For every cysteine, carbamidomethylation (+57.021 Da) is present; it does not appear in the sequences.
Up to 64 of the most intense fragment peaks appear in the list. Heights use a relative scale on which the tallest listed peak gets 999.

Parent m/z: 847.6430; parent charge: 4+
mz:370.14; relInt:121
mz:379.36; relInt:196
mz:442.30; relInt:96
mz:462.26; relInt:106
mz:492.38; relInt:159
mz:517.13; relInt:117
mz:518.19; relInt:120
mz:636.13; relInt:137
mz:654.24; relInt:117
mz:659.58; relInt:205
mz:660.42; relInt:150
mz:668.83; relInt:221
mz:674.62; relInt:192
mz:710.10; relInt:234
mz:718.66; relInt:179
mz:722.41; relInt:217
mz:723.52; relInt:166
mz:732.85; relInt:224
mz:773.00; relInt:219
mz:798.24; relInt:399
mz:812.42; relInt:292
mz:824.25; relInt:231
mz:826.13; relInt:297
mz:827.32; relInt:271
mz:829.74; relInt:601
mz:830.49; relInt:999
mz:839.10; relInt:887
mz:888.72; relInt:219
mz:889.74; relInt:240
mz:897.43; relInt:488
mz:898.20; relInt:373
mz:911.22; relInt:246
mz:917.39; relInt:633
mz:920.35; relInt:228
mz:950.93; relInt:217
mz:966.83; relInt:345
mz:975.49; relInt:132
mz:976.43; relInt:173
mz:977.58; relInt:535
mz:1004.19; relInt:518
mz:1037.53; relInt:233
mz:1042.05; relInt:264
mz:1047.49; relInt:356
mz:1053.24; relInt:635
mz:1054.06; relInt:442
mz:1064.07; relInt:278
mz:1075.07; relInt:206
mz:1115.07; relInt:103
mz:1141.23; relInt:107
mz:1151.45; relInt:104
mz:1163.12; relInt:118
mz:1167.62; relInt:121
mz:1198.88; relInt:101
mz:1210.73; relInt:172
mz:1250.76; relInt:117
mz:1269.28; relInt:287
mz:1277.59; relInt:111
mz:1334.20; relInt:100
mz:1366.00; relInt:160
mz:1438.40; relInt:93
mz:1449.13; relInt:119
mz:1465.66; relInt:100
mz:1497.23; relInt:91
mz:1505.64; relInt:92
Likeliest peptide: ADDSGFQSN(+0.98)NLWVGSLTPETTESDLTELFGR
Conf.: 40%
Next best: ADDSGFQSNN(+0.98)LWVGSLTPETTESDLTELFGR 30%; ADDSGFQ(+0.98)SNNLWVGSLTPETTESDLTELFGR 15%
Localization is not certain.
Peak labels (top candidate):
379.36	y3
492.38	y4
722.41	y6
798.24	y14^2
897.43	b17^2
1037.53	y9
1210.73	b23-18^2
1449.13	b27^2
1505.64	b28^2

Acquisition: The sample under study is from Arabidopsis thaliana. Protease for the digest: trypsin. Run on LTQ Orbitrap Velos. Fragment tolerance: 0.5 m/z.